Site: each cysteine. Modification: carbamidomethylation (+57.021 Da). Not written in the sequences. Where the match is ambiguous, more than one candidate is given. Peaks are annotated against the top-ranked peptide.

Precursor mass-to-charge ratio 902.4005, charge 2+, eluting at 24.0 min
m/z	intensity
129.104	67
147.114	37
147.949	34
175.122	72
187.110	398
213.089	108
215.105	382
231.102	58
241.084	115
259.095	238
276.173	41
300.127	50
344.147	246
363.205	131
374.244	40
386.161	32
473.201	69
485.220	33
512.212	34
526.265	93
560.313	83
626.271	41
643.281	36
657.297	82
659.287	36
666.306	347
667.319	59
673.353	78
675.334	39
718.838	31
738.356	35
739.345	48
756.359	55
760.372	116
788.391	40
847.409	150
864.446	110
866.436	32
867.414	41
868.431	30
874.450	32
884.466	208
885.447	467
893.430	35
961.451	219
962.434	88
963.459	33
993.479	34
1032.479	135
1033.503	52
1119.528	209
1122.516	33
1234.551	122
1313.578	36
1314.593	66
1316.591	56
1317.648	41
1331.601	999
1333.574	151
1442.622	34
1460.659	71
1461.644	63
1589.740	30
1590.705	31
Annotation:
  175.122 y1 +R
  276.173 y2 +T
  363.205 y3 +S
  526.265 y4 +Y
  673.353 y5 +F
  760.372 y6 +S
  847.409 y7 +S
  961.451 y8 +N
  1032.479 y9 +A
  1119.528 y10 +S
  1234.551 y11 +D
  1331.601 y12 +P
  666.306 y12^2
  1460.659 y13 +E
  215.105 b2 +DV
  344.147 b3 +E
  473.201 b4 +E
  1313.578 y12-H2O
  1314.593 y12-NH3
  657.297 y12-H2O^2
  1442.622 y13-H2O
  187.110 a2
  213.089 internal PD
  231.102 internal EE-CO
  241.084 internal EE-H2O
  259.095 internal EE
Candidate: DVEEPDSANSSFYSTR
Estimated confidence: confident
Not ruled out: n/a
Calculated mass: 1802.7595 Da
Error: +14.9 ppm
Bond coverage: 14 of 15
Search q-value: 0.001
Species: Homo sapiens

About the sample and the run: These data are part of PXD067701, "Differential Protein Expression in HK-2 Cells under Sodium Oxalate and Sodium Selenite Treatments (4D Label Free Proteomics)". The origin of the sample is Homo sapiens. Conditions of this sample: strain: HK-2; material: cells; treatment: sodium oxalate. Enzyme used for proteolysis: trypsin. For these measurements the instrument was Q Exactive and fragmentation was done by HCD.